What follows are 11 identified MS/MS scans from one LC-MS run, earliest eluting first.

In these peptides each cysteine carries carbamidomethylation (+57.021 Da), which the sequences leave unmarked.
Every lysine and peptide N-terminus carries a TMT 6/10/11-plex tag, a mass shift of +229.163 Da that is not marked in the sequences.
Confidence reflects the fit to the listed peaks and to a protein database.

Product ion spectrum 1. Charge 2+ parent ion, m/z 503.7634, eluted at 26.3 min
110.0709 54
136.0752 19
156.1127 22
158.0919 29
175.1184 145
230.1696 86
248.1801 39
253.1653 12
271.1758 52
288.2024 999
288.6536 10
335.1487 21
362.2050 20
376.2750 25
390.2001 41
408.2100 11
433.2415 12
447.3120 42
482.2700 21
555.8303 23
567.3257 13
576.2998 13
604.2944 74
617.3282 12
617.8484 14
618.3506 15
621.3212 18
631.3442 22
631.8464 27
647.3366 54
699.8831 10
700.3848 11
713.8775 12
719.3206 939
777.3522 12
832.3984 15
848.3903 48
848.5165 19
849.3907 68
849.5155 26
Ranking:
1. GAMDDLR [90%]
Share of listed intensity explained: 76%; Backbone bonds with an ion: 3 of 6; From protein: Dynein axonemal heavy chain 10 (DNAH10, A0ABI7ZE81); Protein positions: 85-91; Order not shown by the fragments: G1-D4
Fragment matches:
- 175.12: y1 +R
- 288.20: y2 +L
- 604.29: b4
- 719.32: b5 +D
- 832.40: b6 +L
- 158.09: y1-NH3
- 271.18: y2-NH3
- 576.30: a4
- 230.17: tag ion

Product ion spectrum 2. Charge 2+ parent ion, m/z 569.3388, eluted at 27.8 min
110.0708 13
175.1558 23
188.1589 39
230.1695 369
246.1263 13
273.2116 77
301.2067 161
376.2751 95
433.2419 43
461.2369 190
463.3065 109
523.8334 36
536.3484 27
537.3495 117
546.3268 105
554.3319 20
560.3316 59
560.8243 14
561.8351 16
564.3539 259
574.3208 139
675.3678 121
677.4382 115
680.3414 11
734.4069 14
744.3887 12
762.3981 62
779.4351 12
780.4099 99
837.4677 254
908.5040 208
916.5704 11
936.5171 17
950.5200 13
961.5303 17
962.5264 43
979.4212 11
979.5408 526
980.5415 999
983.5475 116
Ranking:
1. SSGLGMK [99%]
Share of listed intensity explained: 27%; Backbone bonds with an ion: 3 of 6; From protein: Prominin 1 (PROM1, A0ABI7YE53); Protein positions: 699-705; Order not shown by the fragments: S1-G3, G5-M6
Fragment matches:
- 376.28: y1 +K
- 564.35: y3 +GM
- 677.44: y4 +L
- 574.32: b4
- 762.40: b6 +GM
- 546.33: y3-H2O
- 744.39: b6-H2O
- 734.41: a6
- 560.33: p-H2O++
- 560.82: p-NH3++
- 230.17: tag ion

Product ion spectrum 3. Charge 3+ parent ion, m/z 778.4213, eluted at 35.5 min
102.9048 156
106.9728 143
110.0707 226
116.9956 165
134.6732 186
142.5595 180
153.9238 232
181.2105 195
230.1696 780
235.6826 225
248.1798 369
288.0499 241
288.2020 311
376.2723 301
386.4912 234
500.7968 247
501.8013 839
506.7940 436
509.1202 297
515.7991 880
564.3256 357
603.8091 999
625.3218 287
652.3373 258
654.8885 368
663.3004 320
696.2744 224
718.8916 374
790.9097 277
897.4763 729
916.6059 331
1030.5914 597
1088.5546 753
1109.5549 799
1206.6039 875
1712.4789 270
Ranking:
1. GDKSPSPPPDGSPAAPEIR [90%]
Share of listed intensity explained: 51%; Backbone bonds with an ion: 5 of 18; From protein: Bridging integrator 1 (BIN1, A0ABI7YY02); Protein positions: 308-326; Order not shown by the fragments: G1-S6, P9-D10, G11-E17, I18-R19
Fragment matches:
- 288.20: y2 +IR
- 897.48: y9
- 1109.55: y11 +PD
- 1206.60: y12 +P
- 603.81: y12++
- 652.34: y13++ +P
- 1030.59: b6
- 515.80: b6++
- 564.33: b7++ +P
- 718.89: b10++ +PPD
- 506.79: b6-H2O++
- 230.17: tag ion

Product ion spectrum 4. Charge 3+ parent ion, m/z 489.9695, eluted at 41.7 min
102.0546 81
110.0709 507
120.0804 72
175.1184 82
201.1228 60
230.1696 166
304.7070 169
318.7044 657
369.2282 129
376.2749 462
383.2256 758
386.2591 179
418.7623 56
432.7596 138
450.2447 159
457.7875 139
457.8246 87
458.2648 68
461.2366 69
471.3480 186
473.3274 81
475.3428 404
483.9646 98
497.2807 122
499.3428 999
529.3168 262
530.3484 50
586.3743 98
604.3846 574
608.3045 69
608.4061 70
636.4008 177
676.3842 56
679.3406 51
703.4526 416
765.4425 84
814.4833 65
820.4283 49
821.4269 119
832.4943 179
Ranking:
1. VGLHEVEVK [99%]
Share of listed intensity explained: 78%; Backbone bonds with an ion: 7 of 8; From protein: Complement C3 (C3, A0ABI8ASK7); Protein positions: 906-914; Order not shown by the fragments: V1-G2
Fragment matches:
- 376.27: y1 +K
- 475.34: y2 +V
- 604.38: y3 +E
- 703.45: y4 +V
- 832.49: y5 +E
- 386.26: b2 +VG
- 499.34: b3 +L
- 636.40: b4 +H
- 318.70: b4++
- 765.44: b5 +E
- 383.23: b5++
- 432.76: b6++ +V
- 497.28: b7++ +E
- 586.37: y3-H2O
- 814.48: y5-H2O
- 471.35: a3
- 608.41: a4
- 483.96: p-H2O+++
- 102.05: immonium E
- 110.07: immonium H
- 230.17: tag ion

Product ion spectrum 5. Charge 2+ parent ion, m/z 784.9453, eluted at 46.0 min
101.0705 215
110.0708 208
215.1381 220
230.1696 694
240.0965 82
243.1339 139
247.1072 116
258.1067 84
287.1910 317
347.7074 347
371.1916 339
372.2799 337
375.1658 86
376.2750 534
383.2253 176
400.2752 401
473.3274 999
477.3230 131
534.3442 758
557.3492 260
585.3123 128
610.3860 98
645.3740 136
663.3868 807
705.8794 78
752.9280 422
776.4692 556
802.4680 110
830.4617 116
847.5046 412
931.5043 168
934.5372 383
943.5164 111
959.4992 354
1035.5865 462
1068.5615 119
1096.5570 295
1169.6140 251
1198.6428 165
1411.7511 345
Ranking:
1. GLPEGFEHPK [99%]
Share of listed intensity explained: 44%; Backbone bonds with an ion: 7 of 9; From protein: FAD/NAD(P)-binding domain-containing protein (CBLIF, A0ABI7X8H4); Protein positions: 233-242; Order not shown by the fragments: P3-E4, G5-F6
Fragment matches:
- 376.28: y1 +K
- 473.33: y2 +P
- 610.39: y3 +H
- 943.52: y6 +GFE
- 1169.61: y8 +PE
- 585.31: y8++
- 287.19: b1 +G
- 400.28: b2 +L
- 830.46: b6
- 959.50: b7 +E
- 1096.56: b8 +H
- 372.28: a2
- 802.47: a6
- 931.50: a7
- 1068.56: a8
- 110.07: immonium H
- 230.17: tag ion

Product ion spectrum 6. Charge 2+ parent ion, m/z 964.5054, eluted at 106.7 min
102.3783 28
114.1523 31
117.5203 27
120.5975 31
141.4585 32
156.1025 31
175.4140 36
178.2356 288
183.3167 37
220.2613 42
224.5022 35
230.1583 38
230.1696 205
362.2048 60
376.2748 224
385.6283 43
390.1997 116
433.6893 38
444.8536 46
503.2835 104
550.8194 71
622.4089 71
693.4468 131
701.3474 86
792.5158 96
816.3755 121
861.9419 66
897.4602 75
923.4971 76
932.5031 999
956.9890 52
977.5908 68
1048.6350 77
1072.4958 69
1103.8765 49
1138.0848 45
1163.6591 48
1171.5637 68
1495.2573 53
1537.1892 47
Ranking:
1. CLM(ox)DDAGQVAFVK [99%]
Share of listed intensity explained: 66%; Backbone bonds with an ion: 9 of 12; From protein: Serotransferrin (TF, A0ABI7XZV6); Protein positions: 218-230; Order not shown by the fragments: M3-D4, G7-Q8, F11-V12
Fragment matches:
- 376.27: y1 +K
- 622.41: y3 +FV
- 693.45: y4 +A
- 792.52: y5 +V
- 977.59: y7 +GQ
- 1048.64: y8 +A
- 1163.66: y9 +D
- 390.20: b1 +C
- 503.28: b2 +L
- 701.35: b4-CH4SO
- 816.38: b5-CH4SO
- 1072.50: b8-CH4SO
- 1171.56: b9-CH4SO
- 362.20: a1
- 932.50: p-CH4SO++
- 230.17: tag ion

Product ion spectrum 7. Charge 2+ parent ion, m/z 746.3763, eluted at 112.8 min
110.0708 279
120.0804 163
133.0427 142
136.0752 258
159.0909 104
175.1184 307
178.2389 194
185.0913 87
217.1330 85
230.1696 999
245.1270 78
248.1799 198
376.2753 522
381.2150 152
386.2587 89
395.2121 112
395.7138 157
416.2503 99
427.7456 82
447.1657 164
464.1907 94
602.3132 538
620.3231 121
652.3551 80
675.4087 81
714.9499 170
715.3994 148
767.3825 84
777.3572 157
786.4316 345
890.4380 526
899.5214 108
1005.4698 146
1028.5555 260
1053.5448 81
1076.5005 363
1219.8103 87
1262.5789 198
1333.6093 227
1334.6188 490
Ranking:
1. WADIALECER [99%]
Share of listed intensity explained: 52%; Backbone bonds with an ion: 8 of 9; From protein: Alpha-amylase (AMY2B, A0ABI7Y2T0); Protein positions: 36-45; Order not shown by the fragments: C8-E9
Fragment matches:
- 175.12: y1 +R
- 464.19: y3 +CE
- 777.36: y6 +ALE
- 890.44: y7 +I
- 1005.47: y8 +D
- 1076.50: y9 +A
- 416.25: b1 +W
- 602.31: b3 +AD
- 715.40: b4 +I
- 786.43: b5 +A
- 899.52: b6 +L
- 1028.56: b7 +E
- 447.17: y3-NH3
- 133.04: immonium C(cam)
- 159.09: immonium W
- 230.17: tag ion

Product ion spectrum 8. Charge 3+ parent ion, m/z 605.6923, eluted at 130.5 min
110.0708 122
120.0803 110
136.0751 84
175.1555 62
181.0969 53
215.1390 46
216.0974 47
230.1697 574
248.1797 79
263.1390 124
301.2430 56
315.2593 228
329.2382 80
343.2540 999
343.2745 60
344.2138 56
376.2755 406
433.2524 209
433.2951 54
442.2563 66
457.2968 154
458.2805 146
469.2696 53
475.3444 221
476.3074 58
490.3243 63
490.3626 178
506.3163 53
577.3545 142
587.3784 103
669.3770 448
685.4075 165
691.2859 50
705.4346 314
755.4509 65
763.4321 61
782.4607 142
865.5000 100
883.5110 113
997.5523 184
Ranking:
1. NLPDITNITEVK [99%]
Share of listed intensity explained: 43%; Backbone bonds with an ion: 9 of 11; From protein: TP53RK binding protein (TPRKB, A0ABI7XF25); Protein positions: 135-146; Order not shown by the fragments: P3-D4, T9-E10
Fragment matches:
- 376.28: y1 +K
- 475.34: y2 +V
- 705.43: y4 +TE
- 344.21: b1 +N
- 457.30: b2 +L
- 669.38: b4 +PD
- 782.46: b5 +I
- 883.51: b6 +T
- 997.55: b7 +N
- 865.50: b6-H2O
- 230.17: tag ion

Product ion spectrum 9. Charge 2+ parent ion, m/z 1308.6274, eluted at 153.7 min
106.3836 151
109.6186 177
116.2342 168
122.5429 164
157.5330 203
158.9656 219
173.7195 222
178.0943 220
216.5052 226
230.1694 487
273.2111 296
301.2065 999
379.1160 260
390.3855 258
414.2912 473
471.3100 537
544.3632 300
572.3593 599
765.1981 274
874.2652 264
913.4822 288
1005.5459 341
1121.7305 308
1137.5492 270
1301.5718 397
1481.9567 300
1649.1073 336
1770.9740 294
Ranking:
1. ALGTPEDGMTLCMFMQNTLTR [90%]
Share of listed intensity explained: 48%; Backbone bonds with an ion: 6 of 20; From protein: Ethylmalonyl-CoA decarboxylase (ECHDC1, A0ABI7XGP5); Protein positions: 122-142; Order not shown by the fragments: P5-D7, G8-L11, C12-R21
Fragment matches:
- 1301.57: y10
- 301.21: b1 +A
- 414.29: b2 +L
- 471.31: b3 +G
- 572.36: b4 +T
- 913.48: b7 +PED
- 273.21: a1
- 544.36: a4
- 230.17: tag ion

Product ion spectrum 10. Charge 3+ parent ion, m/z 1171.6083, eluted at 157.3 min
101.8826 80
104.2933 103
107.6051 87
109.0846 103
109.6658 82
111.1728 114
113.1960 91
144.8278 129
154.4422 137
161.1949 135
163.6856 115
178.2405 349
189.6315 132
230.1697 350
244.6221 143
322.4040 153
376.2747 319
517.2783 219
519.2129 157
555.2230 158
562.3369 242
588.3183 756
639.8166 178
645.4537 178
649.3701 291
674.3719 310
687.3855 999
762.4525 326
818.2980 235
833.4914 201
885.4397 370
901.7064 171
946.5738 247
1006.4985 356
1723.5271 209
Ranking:
1. SEAAVPPWVDSNDEETIQQQILALSADK [90%]
Share of listed intensity explained: 48%; Backbone bonds with an ion: 9 of 27; From protein: BSD domain-containing protein (SYAP1, A0ABI7W1V5); Protein positions: 126-153; Order not shown by the fragments: S1-A3, P6-I21, A26-D27
Fragment matches:
- 376.27: y1 +K
- 562.34: y3 +AD
- 649.37: y4 +S
- 762.45: y5 +L
- 833.49: y6 +A
- 946.57: y7 +L
- 517.28: b3 +SEA
- 588.32: b4 +A
- 687.39: b5 +V
- 230.17: tag ion

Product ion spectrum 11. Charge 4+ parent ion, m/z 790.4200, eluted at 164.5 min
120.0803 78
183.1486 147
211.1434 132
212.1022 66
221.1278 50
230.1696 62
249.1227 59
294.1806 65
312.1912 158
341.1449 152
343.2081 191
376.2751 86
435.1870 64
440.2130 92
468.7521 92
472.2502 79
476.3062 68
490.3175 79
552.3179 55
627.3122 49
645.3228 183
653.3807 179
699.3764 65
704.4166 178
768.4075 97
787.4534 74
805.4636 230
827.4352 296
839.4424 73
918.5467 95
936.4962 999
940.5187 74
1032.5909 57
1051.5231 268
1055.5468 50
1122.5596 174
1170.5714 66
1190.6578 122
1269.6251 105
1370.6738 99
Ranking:
1. FVLDTLNASPNEVVFLDDIGANLEPAR [99%]
Share of listed intensity explained: 39%; Backbone bonds with an ion: 13 of 26; From protein: AB hydrolase-1 domain-containing protein (EPHX2, A0ABI7ZL20); Protein positions: 167-193; Order not shown by the fragments: F1-V2, L3-D4, A8-S9, P10-L16, G20-A21, N22-L23, P25-R27
Fragment matches:
- 343.21: y3 +PAR
- 472.25: y4 +E
- 699.38: y6 +NL
- 827.44: y8 +GA
- 940.52: y9 +I
- 1055.55: y10 +D
- 1170.57: y11 +D
- 476.31: b2 +FV
- 704.42: b4 +LD
- 805.46: b5 +T
- 918.55: b6 +L
- 1032.59: b7 +N
- 1190.66: b9 +AS
- 787.45: b5-H2O
- 212.10: int. PN
- 341.14: int. PNE
- 440.21: int. PNEV
- 120.08: immonium F
- 230.17: tag ion

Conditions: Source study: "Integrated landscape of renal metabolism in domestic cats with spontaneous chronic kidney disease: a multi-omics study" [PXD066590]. The biological material was derived from Felis catus. Recorded for this sample: material: kidney cortex. Enzyme: trypsin. The mass spectrometer was Orbitrap Fusion Lumos.